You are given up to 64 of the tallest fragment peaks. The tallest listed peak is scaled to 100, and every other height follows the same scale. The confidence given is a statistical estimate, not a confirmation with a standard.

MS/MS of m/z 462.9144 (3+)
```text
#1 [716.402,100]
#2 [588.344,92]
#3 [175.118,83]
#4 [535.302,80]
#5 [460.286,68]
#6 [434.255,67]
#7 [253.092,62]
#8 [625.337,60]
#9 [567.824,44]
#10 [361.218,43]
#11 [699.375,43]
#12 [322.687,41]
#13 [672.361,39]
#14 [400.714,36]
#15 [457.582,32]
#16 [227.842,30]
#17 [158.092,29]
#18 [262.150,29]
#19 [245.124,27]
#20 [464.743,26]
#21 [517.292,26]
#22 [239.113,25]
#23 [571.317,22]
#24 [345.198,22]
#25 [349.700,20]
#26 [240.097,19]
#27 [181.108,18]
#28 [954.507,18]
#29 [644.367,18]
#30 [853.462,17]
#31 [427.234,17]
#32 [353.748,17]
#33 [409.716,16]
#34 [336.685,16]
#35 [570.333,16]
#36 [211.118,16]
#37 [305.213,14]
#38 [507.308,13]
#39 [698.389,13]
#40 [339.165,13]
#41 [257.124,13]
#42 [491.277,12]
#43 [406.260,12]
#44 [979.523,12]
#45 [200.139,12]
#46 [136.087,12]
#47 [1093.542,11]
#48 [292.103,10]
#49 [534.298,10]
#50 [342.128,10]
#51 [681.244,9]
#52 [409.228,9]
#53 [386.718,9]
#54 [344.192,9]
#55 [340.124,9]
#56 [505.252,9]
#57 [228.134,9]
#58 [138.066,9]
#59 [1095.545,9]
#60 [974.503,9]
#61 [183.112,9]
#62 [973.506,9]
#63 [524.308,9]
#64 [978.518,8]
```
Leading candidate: HDSPEDVK(tmtpro)R
Reliability: very high, 98%
Modifications: a TMTpro tag on K8 | Elemental formula: C52[13C]7H96N16[15N]2O20 | Precursor error: -0.7 ppm | Bonds covered: 5 of 8 | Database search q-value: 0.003 | Protein's organism: Homo sapiens | Observed mass: 1385.721 Da
Peak identities:
* 158.092 = y1-NH3
* 175.118 = y1
* 253.092 = b2
* 305.213 = cleaved tag
* 340.124 = b3
* 353.748 = y3++
* 524.308 = y6++
* 567.824 = y7++
* 625.337 = y8++
* 681.244 = b6

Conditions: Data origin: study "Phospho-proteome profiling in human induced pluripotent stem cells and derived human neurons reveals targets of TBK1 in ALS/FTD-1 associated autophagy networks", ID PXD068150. The biological material was derived from Homo sapiens. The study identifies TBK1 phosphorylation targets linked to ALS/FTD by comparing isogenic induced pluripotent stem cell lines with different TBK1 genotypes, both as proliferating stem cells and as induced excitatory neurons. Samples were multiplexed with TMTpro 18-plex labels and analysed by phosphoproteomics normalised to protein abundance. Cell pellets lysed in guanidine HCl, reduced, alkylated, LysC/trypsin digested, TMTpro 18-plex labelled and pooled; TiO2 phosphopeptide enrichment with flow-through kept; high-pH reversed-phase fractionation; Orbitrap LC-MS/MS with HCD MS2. Recorded for this sample: method: TMTpro 18-plex, Orbitrap HCD MS2. Proteins were proteolysed with trypsin. Fragmentation type: HCD.